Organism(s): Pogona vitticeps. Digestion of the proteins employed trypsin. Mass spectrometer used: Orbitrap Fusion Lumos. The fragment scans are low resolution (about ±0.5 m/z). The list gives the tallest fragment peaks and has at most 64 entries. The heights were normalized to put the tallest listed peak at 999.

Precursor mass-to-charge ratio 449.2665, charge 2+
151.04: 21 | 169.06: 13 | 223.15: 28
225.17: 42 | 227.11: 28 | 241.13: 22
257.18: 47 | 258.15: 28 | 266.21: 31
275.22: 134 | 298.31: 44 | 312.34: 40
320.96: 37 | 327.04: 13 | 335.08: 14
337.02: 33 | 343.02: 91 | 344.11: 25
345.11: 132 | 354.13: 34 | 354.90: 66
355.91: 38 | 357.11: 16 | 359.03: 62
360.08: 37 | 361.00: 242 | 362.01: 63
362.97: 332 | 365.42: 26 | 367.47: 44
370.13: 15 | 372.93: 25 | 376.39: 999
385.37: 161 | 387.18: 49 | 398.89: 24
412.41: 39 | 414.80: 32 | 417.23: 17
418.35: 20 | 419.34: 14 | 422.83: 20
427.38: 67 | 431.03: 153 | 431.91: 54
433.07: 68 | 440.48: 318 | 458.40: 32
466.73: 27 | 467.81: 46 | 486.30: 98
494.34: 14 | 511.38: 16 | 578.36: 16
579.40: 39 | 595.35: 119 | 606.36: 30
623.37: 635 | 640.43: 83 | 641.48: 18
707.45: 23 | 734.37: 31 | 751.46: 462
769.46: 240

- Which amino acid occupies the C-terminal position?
  Lysine (K)

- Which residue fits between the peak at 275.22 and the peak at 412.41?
  The separation is 137.19, consistent with histidine (H) at residue mass 137.06.

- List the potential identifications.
  TREVHKK (confidence 99%)

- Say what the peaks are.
  241.13: b2-NH3
257.18: y2-H2O
275.22: y2
376.39: b6^2
387.18: b3
412.41: y3
440.48: prec-H2O^2
486.30: b4
595.35: a5
606.36: b5-NH3
623.37: b5
640.43: y5
641.48: y5 M+1
734.37: b6-NH3
751.46: b6

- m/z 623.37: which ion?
  The ion at m/z 623.37 is b5, corresponding to the first 5 residues (TREVH), charge 1+.

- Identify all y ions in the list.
  y2, y3 and y5.